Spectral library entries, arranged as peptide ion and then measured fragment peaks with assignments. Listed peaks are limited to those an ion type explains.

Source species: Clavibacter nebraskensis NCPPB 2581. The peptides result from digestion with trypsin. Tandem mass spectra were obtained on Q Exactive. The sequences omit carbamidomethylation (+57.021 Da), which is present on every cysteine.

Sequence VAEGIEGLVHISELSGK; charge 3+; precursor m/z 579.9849
143.117:6 = a2+
171.112:7 = b2+
201.086:2 = AE internal
204.133:2 = y2+
258.108:3 = AEG internal
282.143:1 = b3-H2O+
291.165:7 = y3+
300.154:6 = b3+
404.251:3 = y4+
435.736:13 = y8++
442.266:2 = a5+
470.259:2 = b5+
485.270:3 = y9++
533.291:2 = y5+
570.319:28 = y11++
620.320:40 = y6+
625.838:15 = y12-H2O++
634.847:23 = y12++
719.894:37 = y14++
733.405:37 = y7+
775.410:30 = y15-H2O++
784.418:13 = y15++
819.940:22 = y16++
870.459:100 = y8+
969.530:65 = y9+
1082.616:6 = y10+
1139.638:72 = y11+
1268.671:52 = y12+
Certainty: 99%